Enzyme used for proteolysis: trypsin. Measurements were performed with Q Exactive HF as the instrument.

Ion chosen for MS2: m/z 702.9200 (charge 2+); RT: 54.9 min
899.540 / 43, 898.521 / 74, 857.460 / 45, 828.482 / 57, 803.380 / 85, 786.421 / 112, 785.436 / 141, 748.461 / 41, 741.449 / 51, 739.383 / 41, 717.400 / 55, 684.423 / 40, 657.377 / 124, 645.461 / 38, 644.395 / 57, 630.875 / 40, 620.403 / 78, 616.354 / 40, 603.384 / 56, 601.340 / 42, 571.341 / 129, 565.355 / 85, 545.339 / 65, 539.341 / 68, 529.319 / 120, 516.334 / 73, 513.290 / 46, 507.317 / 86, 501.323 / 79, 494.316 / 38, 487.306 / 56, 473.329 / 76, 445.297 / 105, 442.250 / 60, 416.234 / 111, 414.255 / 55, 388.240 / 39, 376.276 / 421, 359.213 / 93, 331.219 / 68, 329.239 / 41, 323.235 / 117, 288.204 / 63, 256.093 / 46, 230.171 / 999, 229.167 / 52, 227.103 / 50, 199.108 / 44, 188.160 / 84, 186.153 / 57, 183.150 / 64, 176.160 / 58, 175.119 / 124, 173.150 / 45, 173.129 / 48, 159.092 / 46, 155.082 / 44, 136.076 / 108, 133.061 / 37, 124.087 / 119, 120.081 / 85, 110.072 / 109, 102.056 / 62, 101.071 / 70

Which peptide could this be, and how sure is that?
(+229.16)-EGLQQLMK(+229.16) (99%)

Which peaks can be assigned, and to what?
y1 376.276 | y2 507.317 | y3 620.403 | y4 748.461 | b1 359.213 | b2 416.234 | b3 529.319 | b4 657.377 | b5 785.436 | b6 898.521 | a1 331.219 | a2 388.240 | a3 501.323 | Imm-Q 101.071 | Imm-E 102.056 | cleaved tag 230.171

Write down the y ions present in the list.
y1, y2, y3 and y4.